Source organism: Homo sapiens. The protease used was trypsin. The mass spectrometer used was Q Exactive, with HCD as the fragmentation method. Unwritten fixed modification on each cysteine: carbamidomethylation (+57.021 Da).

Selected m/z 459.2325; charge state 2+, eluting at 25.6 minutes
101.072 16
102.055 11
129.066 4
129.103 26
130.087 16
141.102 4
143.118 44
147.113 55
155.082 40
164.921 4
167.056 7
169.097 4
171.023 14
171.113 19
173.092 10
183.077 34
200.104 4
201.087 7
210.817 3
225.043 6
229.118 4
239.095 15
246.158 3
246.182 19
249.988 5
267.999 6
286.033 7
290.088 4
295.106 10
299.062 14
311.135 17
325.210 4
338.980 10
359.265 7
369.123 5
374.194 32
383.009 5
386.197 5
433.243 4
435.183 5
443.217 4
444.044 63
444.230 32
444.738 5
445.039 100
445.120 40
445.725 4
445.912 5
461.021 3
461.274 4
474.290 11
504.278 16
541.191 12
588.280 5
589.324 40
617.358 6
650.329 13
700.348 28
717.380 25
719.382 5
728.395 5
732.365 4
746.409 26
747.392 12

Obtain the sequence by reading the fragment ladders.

Neutral mass 916.450 Da (precursor m/z 459.2325, 2+).

Reading the y ions from the C-terminus, with water plus a proton (19.018) as the start:
y1 147.113: +128.095 = K
y2 246.182: +99.069 = V
y3 359.265: +113.083 = L/I
y4 474.290: +115.025 = D
y5 589.324: +115.034 = D
y6 717.380: +128.056 = Q
From the final y ion to the full peptide (MH+): 200.08 = a gap that fits A + E (order open)

Putting the steps together: [200.08 Da]QDDLVK. This is not a full sequence. Each L may be isoleucine.

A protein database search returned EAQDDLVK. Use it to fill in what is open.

EA accounts for the 200.08 gap (calc. 200.080).
The peptide's calculated mass is 916.450 Da.

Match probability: 0.99
Fragment assignments: {"immonium Q": 101.072, "a1": 102.055, "y1-H2O": 129.103, "y1-NH3": 130.087, "y1": 147.113, "a2": 173.092, "b2-H2O": 183.077, "b2": 201.087, "y2": 246.182, "b3-H2O": 311.135, "y3": 359.265, "y7-NH3²⁺": 386.197, "internal DDLV": 443.217, "y4": 474.290, "b5-H2O": 541.191, "y5": 589.324, "y6-NH3": 700.348, "y6": 717.380}
Another precursor seems to contribute: AVELAANTK [z=2] - b2 171.113, y4 433.243, y5 504.278, y6 617.358, y7 746.409